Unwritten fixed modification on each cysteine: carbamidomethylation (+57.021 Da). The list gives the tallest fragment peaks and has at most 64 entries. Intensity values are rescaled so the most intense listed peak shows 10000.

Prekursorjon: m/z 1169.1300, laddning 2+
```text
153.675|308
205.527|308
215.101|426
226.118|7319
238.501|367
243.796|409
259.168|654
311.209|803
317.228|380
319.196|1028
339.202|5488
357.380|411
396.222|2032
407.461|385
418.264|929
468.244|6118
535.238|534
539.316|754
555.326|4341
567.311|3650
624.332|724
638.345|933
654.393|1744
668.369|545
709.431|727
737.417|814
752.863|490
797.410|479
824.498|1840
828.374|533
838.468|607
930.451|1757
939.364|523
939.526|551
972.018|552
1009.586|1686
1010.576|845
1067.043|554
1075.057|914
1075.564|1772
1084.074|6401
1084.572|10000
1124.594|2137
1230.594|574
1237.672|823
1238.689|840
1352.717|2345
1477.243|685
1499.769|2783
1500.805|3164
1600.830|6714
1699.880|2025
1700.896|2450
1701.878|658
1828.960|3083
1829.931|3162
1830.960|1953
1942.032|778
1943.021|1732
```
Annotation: none
First choice: unknown

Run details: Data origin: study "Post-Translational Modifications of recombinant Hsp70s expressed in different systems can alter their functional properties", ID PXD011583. Sample conditions: extract: in-gel trypsin digest. Instrument of acquisition: Q Exactive.